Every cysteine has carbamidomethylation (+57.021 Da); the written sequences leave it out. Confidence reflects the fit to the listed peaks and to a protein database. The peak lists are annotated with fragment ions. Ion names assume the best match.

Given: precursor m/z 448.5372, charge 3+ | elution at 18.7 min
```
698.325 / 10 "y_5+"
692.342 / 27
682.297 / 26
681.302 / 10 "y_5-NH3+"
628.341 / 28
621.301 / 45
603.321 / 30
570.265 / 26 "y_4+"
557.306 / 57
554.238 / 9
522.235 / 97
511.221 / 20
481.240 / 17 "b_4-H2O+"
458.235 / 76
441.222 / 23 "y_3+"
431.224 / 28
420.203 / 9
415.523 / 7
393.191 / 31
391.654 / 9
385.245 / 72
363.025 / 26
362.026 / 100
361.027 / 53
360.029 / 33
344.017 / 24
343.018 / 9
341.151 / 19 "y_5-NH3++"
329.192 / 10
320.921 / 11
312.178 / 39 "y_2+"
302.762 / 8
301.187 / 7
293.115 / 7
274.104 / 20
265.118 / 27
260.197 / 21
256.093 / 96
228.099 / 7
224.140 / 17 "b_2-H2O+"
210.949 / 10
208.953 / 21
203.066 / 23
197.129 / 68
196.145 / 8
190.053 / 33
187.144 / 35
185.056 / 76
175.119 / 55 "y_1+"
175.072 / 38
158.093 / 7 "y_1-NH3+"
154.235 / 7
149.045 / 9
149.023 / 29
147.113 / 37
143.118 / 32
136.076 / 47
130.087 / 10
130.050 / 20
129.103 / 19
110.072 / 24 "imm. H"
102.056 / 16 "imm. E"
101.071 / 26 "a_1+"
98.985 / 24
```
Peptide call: QLQEM(+15.99)QEEHR
How sure: good, 90%
Other candidates: nothing close
Formula: C53H86N18O21S | Bond coverage: 5 of 9 | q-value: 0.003 | Taxon: Drosophila melanogaster | Measured neutral mass: 1342.590 Da | Order not shown by the fragments: Q1-M5

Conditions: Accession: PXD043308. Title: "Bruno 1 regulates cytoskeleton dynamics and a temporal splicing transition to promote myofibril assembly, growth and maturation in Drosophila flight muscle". Source species: Drosophila melanogaster. Proteolytic enzyme: trypsin. Spectra were acquired by HCD fragmentation; the instrument was Q Exactive HF.